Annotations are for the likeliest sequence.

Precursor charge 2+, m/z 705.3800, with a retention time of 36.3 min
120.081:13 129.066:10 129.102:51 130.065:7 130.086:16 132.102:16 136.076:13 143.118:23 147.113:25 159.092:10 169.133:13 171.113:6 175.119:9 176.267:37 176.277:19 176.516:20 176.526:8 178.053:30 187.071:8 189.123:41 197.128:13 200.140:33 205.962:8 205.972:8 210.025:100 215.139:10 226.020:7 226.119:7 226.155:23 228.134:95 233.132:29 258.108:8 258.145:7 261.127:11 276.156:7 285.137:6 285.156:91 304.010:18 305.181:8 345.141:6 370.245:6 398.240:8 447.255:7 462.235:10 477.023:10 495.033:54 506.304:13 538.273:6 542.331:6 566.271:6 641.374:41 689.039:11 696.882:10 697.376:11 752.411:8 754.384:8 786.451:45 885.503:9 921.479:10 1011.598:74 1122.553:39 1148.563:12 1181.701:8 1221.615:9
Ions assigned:
b2	129.066
y1	132.102
y2-H2O	171.113
y2	189.123
b3	258.108
b4	345.141
y9	754.384
b10	921.479
b13	1122.553
b14	1221.615
Rank 1: AGESVLVHGASGGVGL
Assignment confidence: likely
Other contenders: none close
Observed mass: 1408.745 Da

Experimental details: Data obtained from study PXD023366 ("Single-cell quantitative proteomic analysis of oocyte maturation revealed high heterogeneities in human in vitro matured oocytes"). Sample organism: Homo sapiens. Experimental condition: material: oocyte (single cell); time: metaphase II; treatment: in vitro maturation. Proteins were digested with trypsin. Measured on Q Exactive HF (HCD).